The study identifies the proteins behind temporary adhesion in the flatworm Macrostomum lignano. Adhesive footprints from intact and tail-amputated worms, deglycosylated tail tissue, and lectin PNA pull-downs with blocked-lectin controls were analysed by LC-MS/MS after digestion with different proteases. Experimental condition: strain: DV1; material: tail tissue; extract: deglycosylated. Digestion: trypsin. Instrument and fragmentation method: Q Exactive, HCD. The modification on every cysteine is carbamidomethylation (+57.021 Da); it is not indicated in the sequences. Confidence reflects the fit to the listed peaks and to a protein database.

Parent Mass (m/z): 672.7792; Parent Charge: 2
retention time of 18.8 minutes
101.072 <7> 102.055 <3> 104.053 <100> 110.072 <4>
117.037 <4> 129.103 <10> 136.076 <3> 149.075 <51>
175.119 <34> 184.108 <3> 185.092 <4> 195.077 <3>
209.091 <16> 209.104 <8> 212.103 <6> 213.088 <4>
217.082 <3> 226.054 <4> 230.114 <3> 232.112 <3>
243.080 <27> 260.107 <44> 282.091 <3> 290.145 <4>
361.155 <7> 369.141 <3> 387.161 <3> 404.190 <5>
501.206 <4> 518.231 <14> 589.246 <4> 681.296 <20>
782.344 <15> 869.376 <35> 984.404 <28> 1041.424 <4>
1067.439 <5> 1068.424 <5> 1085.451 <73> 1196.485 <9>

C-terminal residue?
Arginine, R.

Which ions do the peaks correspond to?
y1 = 175.119 | y2 = 290.145 | y3 = 404.190 | y4 = 518.231 | y5 = 681.296 | y6 = 782.344 | y7 = 869.376 | y8 = 984.404 | y9 = 1085.451 | b2 = 260.107 | b3 = 361.155 | y3-NH3 = 387.161 | y4-NH3 = 501.206 | y9-H2O = 1067.439 | y9-NH3 = 1068.424 | y10-NH3 = 1196.485 | b2-NH3 = 243.080 | a2 = 232.112 | internal QT-H2O = 212.103 | internal TD = 217.082 | internal QT = 230.114 | imm(Q) = 101.072 | imm(M) = 104.053 | imm(Y) = 136.076

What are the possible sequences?
MQTDSTYNNDR - 99%